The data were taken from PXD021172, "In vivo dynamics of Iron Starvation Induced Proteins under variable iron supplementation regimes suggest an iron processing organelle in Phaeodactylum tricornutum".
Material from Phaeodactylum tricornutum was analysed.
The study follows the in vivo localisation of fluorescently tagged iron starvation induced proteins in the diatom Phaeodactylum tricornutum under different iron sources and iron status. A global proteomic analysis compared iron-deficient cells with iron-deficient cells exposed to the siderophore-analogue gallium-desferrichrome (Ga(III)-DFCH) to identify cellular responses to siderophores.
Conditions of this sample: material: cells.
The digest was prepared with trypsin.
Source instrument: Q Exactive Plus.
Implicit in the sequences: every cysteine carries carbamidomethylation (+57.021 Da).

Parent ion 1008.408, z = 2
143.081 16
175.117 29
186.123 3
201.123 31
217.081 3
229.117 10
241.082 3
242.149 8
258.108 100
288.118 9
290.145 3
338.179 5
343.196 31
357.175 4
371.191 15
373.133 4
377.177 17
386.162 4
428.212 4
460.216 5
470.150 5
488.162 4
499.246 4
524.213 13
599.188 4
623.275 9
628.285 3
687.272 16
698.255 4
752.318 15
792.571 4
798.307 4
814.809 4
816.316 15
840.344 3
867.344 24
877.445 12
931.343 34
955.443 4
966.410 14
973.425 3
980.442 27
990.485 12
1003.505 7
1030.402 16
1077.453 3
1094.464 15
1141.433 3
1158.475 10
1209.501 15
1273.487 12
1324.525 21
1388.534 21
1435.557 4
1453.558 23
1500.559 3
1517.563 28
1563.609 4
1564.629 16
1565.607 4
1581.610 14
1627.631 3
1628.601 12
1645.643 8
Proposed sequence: AADIQEDDQVDEYM(ox)SDR
Confidence: 0.99
Could also be: none found
PTMs: oxidation on M14
Elemental formula: C80H122N22O37S
Theoretical neutral mass: 2014.8062 Da
Intensity explained: 80%
Bond coverage: 15 of 16
Organism: Phaeodactylum tricornutum
Neutral mass: 2014.801 Da
Order taken from the database: none
Ions assigned:
143.081 → b2
175.117 → y1
201.123 → int(DI-CO)
229.117 → int(DI)
242.149 → int(IQ)
258.108 → b3
290.145 → y2
343.196 → a4
357.175 → int(DIQ)
371.191 → b4
373.133 → int(QED)
377.177 → y3
428.212 → int(ADIQ)
460.216 → y4-CH4SO
488.162 → int(QEDD)
499.246 → b5
524.213 → y4
623.275 → y5-CH4SO
628.285 → b6
687.272 → y5
752.318 → y6-CH4SO
798.307 → y6-H2O
814.809 → y13-NH3^2
816.316 → y6
840.344 → b8-H2O
867.344 → y7-CH4SO
931.343 → y7
966.410 → y8-CH4SO
1030.402 → y8
1094.464 → y9-CH4SO
1141.433 → y9-NH3
1158.475 → y9
1209.501 → y10-CH4SO
1273.487 → y10
1324.525 → y11-CH4SO
1388.534 → y11
1453.558 → y12-CH4SO
1500.559 → y12-NH3
1517.563 → y12
1627.631 → y13-H2O
1628.601 → y13-NH3
1645.643 → y13